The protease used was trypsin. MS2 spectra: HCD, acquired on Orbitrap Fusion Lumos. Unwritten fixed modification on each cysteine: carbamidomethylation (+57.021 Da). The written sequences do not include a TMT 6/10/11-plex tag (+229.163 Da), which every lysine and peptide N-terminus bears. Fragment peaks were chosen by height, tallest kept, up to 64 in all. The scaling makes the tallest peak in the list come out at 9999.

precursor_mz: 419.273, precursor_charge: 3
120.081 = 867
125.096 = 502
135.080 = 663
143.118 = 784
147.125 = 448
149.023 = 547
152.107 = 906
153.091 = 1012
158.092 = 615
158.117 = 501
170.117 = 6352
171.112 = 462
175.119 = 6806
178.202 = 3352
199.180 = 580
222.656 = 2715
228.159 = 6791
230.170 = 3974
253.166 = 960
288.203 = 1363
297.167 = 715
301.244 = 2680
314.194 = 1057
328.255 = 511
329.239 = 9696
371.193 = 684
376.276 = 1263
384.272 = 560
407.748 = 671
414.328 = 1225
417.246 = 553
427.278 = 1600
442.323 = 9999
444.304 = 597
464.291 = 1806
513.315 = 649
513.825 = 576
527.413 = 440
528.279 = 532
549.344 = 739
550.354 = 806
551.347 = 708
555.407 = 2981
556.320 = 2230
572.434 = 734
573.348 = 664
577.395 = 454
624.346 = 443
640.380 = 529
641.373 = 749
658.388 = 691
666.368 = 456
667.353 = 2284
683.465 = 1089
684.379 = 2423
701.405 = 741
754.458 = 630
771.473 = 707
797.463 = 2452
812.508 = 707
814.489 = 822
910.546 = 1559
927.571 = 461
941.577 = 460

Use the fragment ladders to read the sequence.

For precursor m/z 419.273 and charge 3+: neutral mass 1254.797 Da.

Beginning at water plus a proton (19.018), read the y ions from the C-terminus:
y1 175.119: +156.101 = R
y3 444.304: +269.185 = a gap, perhaps L/I + R
y4 573.348: +129.044 = E
y5 701.405: +128.057 = Q
y6 814.489: +113.084 = L/I
y7 927.571: +113.082 = L/I
Last y ion to whole peptide (MH+): 328.23 = V with the terminal +229.16

Take a proton (1.007) as the start and read the b series from the N-terminus:
b1 329.239: +328.232 = V with the terminal +229.16
b2 442.323: +113.084 = L/I
b3 555.407: +113.084 = L/I
b4 683.465: +128.058 = Q
b5 812.508: +129.043 = E
MH+ minus water minus the last b ion: 425.29 = a gap (residues unknown)

What the steps support is VLLQE{269.185}R; they leave the rest open. L is written for L/I.

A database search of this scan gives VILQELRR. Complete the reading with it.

- LR: calculated 269.185, observed 269.185
Its calculated mass is 1254.797 Da, and the precursor gives 1254.797.

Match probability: 0.99
Fragment matches:
m/z 175.12: y_1
m/z 444.30: y_3
m/z 222.66: y_3++
m/z 573.35: y_4
m/z 701.41: y_5
m/z 814.49: y_6
m/z 407.75: y_6++
m/z 927.57: y_7
m/z 464.29: y_7++
m/z 329.24: b_1
m/z 442.32: b_2
m/z 555.41: b_3
m/z 683.47: b_4
m/z 812.51: b_5
m/z 158.09: y_1-NH3
m/z 314.19: y_2-NH3
m/z 427.28: y_3-NH3
m/z 556.32: y_4-NH3
m/z 684.38: y_5-NH3
m/z 797.46: y_6-NH3
m/z 910.55: y_7-NH3
m/z 301.24: a_1
m/z 414.33: a_2
m/z 527.41: a_3
m/z 371.19: internal-LQE
m/z 230.17: cleaved tag